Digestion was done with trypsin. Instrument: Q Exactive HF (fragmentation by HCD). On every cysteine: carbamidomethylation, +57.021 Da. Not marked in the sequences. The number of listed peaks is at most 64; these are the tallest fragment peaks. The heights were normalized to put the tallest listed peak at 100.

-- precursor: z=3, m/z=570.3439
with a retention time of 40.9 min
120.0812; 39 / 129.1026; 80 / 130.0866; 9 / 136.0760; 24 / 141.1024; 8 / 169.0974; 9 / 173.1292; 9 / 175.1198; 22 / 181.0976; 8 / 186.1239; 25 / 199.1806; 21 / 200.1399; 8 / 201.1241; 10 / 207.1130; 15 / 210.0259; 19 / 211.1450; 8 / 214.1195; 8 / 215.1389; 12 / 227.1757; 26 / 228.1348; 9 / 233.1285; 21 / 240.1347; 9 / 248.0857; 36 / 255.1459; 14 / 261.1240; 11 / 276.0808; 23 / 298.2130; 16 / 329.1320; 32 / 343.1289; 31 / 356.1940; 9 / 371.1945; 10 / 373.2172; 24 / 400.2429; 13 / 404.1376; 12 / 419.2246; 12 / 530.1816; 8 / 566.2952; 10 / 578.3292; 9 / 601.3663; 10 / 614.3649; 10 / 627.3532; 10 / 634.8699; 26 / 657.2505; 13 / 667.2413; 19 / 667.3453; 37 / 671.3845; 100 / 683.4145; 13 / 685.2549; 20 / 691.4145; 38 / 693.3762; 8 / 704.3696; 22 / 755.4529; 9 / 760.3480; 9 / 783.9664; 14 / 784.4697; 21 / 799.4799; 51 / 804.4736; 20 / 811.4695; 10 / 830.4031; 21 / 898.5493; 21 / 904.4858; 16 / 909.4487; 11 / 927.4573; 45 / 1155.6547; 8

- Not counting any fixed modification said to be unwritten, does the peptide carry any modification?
  Negative.

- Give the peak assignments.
  175.1198	y1 +R
373.2172	y3 +PT
614.3649	y5 +QL
671.3845	y6 +G
799.4799	y7 +K
400.2429	y7++
898.5493	y8 +V
1155.6547	y10 +EQ
578.3292	y10++
634.8699	y11++ +L
691.4145	y12++ +L
755.4529	y13++ +K
783.9664	y14++ +G
683.4145	b7
811.4695	b8 +Q
356.1940	y3-NH3
371.1945	internal LEQ
784.4697	y14++ isotope

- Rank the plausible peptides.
  1. AAGKLLEQVKGQLPTR - 0.99

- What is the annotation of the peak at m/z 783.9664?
  The identity of the m/z 783.9664 peak is y14++: the last 14 residues (GKLLEQVKGQLPTR), charge 2+.

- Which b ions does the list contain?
  b7 and b8.

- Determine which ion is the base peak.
  At m/z 671.3845: y6, corresponding to the last 6 residues (GQLPTR), charge 1+.

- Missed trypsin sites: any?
  The sequence shows 2: after K4 and K10.